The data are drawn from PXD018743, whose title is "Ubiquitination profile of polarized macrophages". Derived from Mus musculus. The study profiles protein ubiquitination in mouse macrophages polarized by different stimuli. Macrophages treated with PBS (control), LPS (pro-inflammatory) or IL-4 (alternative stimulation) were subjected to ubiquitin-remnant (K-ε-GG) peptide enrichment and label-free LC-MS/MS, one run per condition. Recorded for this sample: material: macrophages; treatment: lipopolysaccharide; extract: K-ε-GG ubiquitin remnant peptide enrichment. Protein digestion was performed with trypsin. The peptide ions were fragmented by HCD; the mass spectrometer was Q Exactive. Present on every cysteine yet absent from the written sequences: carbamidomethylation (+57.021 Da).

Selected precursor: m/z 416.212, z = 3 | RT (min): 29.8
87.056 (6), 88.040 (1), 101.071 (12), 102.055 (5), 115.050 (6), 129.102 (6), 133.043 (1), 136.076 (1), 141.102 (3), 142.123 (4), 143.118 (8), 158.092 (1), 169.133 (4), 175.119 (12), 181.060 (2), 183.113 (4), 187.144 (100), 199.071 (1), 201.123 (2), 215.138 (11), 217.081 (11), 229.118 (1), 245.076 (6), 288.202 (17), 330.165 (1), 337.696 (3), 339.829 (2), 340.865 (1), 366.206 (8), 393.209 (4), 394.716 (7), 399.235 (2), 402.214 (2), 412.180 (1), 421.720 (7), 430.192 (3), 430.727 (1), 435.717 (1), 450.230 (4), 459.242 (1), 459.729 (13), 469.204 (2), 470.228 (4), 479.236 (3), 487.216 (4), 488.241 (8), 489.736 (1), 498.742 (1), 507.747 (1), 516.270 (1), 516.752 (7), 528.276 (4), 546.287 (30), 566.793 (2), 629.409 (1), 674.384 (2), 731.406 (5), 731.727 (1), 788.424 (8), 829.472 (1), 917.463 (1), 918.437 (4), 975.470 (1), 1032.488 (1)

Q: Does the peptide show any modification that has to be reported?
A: Yes, a diglycine remnant of ubiquitin on K5.

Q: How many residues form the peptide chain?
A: The peptide is 9 residues long.

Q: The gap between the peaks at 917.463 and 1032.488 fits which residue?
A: Observed 115.025, residue mass 115.027, matched to aspartate (D).

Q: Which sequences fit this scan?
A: {"TIDEK(+114.04)EELR": 0.99}

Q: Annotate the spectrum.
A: 88.040 = imm(D) | 102.055 = imm(E) | 158.092 = y1-NH3 | 175.119 = y1 | 187.144 = a2 | 201.123 = internal ID-CO | 215.138 = b2 | 217.081 = internal DE-CO | 229.118 = internal ID | 245.076 = internal DE | 288.202 = y2 | 330.165 = b3 | 394.716 = y5++ | 399.235 = y3-H2O | 450.230 = y6-H2O++ | 459.242 = y6++ | 469.204 = internal DEK(+114.04)-H2O | 487.216 = internal DEK(+114.04) | 507.747 = y7-H2O++ | 516.752 = y7++ | 528.276 = y4-H2O | 546.287 = y4 | 788.424 = y5 | 917.463 = y6 | 1032.488 = y7

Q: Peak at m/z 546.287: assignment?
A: The peak at m/z 546.287 is y4: the last 4 residues (EELR), charge 1+.

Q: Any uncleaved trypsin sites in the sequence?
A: No missed sites.

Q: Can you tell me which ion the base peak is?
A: Peak m/z 187.144 -> a2: the first 2 residues (TI), charge 1+, minus CO.

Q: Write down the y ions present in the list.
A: y1, y2, y4, y5, y6 and y7.